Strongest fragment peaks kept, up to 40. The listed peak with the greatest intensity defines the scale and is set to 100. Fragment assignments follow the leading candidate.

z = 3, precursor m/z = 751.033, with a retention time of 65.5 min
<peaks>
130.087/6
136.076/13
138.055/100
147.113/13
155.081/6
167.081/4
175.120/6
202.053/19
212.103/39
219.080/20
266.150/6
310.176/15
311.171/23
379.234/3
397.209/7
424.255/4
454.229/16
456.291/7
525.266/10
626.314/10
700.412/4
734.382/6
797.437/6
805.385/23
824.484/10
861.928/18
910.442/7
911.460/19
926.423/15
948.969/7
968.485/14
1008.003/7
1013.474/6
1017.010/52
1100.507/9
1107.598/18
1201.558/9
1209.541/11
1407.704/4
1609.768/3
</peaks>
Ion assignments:
y1-NH3	130.087
imm. Y	136.076
y1	147.113
b2-CH4SO	155.081
int PN	212.103
b2	219.080
y2	310.176
int PNV	311.171
y3	397.209
int PNVL	424.255
y4	454.229
y5	525.266
y6	626.314
y15++	805.385
y16++	861.928
y17++	911.460
y9	926.423
y18++	968.485
y19-H2O++	1008.003
y19++	1017.010
y12	1209.541
y15	1609.768
Best hit: AM[Oxidation]PNVLMLRPADGNETAGSYK
Confidence: 99%
Bonds covered: 13 of 20 | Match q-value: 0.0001 | Protein match: transketolase (KK1_031309, A0A151RWZ7) | Organism: Cajanus cajan | Residues the ladder does not order: A1-M2, M7-R9, P10-D12, G13-E15

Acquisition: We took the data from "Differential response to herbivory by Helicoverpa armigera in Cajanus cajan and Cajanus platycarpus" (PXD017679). Organism: Cajanus cajan. Conditions of this sample: material: leaf. Cleaved with trypsin. Analysis was carried out on Q Exactive HF.